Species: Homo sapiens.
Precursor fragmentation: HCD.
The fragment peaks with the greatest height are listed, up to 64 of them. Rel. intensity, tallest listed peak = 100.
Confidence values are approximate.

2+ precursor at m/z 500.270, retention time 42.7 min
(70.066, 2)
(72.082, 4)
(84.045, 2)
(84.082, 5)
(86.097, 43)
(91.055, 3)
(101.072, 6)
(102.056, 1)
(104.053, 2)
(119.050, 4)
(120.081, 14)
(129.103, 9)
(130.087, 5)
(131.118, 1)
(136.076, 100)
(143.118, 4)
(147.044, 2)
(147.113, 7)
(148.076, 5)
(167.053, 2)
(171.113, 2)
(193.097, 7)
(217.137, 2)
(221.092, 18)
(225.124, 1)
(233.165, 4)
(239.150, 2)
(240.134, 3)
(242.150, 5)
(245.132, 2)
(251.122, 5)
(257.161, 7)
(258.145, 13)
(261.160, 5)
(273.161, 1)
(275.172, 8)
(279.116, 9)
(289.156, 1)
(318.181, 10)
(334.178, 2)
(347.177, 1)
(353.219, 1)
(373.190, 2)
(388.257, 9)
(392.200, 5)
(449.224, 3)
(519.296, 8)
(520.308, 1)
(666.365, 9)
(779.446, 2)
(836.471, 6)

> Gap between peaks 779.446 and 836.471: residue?
The step is 57.025; glycine (G) has residue mass 57.021 and matches it.

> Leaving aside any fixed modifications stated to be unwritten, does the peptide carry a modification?
The answer is no.

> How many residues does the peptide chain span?
Residue count: 8.

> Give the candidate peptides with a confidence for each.
* YGLFMLQK - 99%

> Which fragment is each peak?
136.076 = Imm-Y, 86.097 = Imm-L/I, 221.092 = b(2), 120.081 = Imm-F, 258.145 = y(2)-NH3, 318.181 = int(GLF), 666.365 = y(5), 279.116 = int(FM), 388.257 = y(3), 129.103 = y(1)-H2O, 275.172 = y(2), 519.296 = y(4), 257.161 = y(2)-H2O, 193.097 = a(2), 147.113 = y(1), 836.471 = y(7), 101.072 = Imm-Q, 130.087 = y(1)-NH3, 242.150 = int(LQ), 84.082 = Imm-K-NH3, 392.200 = int(LFM), 251.122 = int(FM-CO), 261.160 = int(LF), 143.118 = int(GL-CO), 233.165 = int(LF-CO), 449.224 = int(GLFM), 334.178 = b(3), 217.137 = int(ML-CO), 171.113 = int(GL), 373.190 = int(MLQ), 245.132 = int(ML), 104.053 = Imm-M, 84.045 = Imm-Q-NH3, 779.446 = y(6)

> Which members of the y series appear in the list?
y1, y2, y3, y4, y5, y6 and y7.

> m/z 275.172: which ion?
The annotation at m/z 275.172 is y(2), which stands for the last 2 residues (QK), charge 1+.